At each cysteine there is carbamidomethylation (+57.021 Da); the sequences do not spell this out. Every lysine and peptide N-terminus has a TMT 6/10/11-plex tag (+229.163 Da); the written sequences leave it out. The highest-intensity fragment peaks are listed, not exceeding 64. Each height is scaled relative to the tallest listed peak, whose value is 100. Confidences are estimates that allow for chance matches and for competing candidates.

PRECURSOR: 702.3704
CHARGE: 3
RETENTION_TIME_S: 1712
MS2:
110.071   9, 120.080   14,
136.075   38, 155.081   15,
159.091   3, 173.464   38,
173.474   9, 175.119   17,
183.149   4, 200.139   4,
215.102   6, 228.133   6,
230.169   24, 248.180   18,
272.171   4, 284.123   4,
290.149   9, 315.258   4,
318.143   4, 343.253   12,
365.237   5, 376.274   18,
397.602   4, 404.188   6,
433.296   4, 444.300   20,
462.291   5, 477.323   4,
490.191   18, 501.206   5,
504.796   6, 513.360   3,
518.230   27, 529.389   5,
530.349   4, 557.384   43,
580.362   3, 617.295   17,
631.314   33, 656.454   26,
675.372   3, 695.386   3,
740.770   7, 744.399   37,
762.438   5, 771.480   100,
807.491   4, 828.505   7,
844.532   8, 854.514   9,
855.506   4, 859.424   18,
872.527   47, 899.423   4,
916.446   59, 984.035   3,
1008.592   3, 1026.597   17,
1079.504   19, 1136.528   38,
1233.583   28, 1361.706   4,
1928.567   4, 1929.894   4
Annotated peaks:
b5: 771.480
y8: 916.446
b6: 872.527
b3: 557.384
Imm-Y: 136.075
y10: 1136.528
y6: 744.399
y5: 631.314
y11: 1233.583
y4: 518.230
b4: 656.454
intact tag: 230.169
b2: 444.300
y9: 1079.504
y7: 859.424
int PGYGD: 490.191
b8: 1026.597
y11++: 617.295
y1: 175.119
int PG: 155.081
b1: 343.253
y2: 290.149
b6-H2O: 854.514
a6: 844.532
int VD: 215.102
int IN: 228.133
y3: 404.188
y4-NH3: 501.206
a3: 529.389
a1: 315.258
int IN-CO: 200.139
int PGY: 318.143
b11: 1361.706
y8-NH3: 899.423
b8-H2O: 1008.592
Peptide call: LTIVDTPGYGDLINNDR 99%
Modified residues: only the fixed ones
Elemental formula: C89[13C]4H150N23[15N]O31
Matched intensity: 78%
Observed mass: 2104.089 Da
Residues whose order the peaks leave open: none

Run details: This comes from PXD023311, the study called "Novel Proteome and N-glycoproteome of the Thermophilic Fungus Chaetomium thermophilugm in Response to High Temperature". The sample material stems from Thermochaetoides thermophila. The sample: strain: CGMCC 3.17990; material: mycelium; medium: CCM medium; time: 3 days growth; temperature: 30, 50 and 55 °C mixed in one TMT set; fraction: 11. The digestion used trypsin. Instrument and fragmentation method: Q Exactive Plus, HCD.